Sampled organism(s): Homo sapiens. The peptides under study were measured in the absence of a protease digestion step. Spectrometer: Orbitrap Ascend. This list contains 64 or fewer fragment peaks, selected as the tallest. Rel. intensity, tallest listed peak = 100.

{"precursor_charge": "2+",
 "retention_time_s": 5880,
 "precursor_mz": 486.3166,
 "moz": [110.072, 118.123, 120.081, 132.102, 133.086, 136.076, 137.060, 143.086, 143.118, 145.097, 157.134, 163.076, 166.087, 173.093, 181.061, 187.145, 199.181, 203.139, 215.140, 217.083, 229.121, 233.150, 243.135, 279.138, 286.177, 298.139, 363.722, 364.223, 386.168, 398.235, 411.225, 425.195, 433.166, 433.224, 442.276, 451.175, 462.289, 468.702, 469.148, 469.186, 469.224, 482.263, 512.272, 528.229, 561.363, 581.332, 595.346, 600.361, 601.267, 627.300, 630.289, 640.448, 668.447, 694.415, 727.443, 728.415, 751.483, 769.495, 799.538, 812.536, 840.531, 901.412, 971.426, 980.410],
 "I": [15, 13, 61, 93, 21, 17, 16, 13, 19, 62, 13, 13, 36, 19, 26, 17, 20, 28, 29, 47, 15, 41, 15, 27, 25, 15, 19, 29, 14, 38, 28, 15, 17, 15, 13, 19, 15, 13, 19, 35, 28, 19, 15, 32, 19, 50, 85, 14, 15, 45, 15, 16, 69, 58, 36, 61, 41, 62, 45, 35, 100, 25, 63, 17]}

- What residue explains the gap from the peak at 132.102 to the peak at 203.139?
  The peaks are 71.037 apart, matching alanine (A) with residue mass 71.037.

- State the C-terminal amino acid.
  Leucine or isoleucine (L/I).

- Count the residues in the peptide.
  A total of 9 residues.

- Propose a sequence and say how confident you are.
  #1 TALRLITAL: 99%

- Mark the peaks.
    132.102 y1
  203.139 y2
  799.538 y7
  173.093 b2
  286.177 b3
  442.276 b4
  668.447 b6
  769.495 b7
  840.531 b8
  751.483 b7-H2O
  145.097 a2
  640.448 a6
  812.536 a8

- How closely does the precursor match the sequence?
  The calculated m/z equals 486.3160; accordingly, the error equals +1.2 ppm.

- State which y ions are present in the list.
  y1, y2 and y7.

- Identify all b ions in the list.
  b2, b3, b4, b6, b7 and b8.